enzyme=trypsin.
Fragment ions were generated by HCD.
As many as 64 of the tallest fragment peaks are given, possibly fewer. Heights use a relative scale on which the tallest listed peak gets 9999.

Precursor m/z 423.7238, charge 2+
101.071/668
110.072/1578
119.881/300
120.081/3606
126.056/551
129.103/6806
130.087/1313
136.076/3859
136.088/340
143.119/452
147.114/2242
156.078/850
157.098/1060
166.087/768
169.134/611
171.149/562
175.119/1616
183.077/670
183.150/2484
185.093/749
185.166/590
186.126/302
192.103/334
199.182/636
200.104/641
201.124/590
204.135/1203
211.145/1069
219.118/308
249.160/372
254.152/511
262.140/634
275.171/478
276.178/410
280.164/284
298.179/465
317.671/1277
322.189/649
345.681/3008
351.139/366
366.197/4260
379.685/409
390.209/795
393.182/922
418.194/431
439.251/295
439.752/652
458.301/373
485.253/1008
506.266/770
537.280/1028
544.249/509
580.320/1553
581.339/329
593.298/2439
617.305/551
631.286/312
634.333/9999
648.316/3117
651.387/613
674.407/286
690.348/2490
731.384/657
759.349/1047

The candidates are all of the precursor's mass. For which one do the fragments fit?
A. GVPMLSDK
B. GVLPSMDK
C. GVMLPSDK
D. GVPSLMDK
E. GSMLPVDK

D, GVPSLMDK.

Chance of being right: 0.99
Annotation: {"a2+": 129.10, "y1-NH3+": 130.09, "y1+": 147.11, "b2+": 157.10, "b3+": 254.15, "y2+": 262.14, "internal PSL-H2O": 280.16, "internal PSL": 298.18, "y6++": 345.68, "y3+": 393.18, "y4+": 506.27, "internal PSLMD": 544.25, "y5+": 593.30, "y6+": 690.35}